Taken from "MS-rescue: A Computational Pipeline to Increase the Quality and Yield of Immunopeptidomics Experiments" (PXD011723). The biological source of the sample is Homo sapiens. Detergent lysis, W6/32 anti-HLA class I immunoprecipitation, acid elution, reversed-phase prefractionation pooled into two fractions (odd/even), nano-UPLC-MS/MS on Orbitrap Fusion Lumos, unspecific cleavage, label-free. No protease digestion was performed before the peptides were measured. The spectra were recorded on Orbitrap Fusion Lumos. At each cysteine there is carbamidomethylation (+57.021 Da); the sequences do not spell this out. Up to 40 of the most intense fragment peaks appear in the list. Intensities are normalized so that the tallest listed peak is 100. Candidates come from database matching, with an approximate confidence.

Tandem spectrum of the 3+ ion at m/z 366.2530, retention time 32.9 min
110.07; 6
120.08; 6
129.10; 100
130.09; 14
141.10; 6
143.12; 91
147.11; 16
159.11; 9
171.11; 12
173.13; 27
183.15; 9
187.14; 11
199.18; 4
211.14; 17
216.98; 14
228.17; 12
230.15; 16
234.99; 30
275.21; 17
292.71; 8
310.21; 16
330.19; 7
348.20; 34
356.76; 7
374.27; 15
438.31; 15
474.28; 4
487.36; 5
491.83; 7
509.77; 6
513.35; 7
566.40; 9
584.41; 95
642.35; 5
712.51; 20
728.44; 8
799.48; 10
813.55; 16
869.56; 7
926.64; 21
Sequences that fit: {"GLLTKPIVKK": "99%"}
Mods: none
Elemental formula: C52H97N13O12
Mass error: -0.7 ppm
Matched intensity: 71%
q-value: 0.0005
Peak assignments:
147.11,y1
275.21,y2
374.27,y3
487.36,y4
584.41,y5
292.71,y5 2+
712.51,y6
356.76,y6 2+
813.55,y7
926.64,y8
171.11,b2
129.10,y1-H2O
130.09,y1-NH3
143.12,a2
183.15,internal PI-CO
211.14,internal PI
228.17,internal VK
230.15,internal TK
310.21,internal PIV
438.31,internal KPIV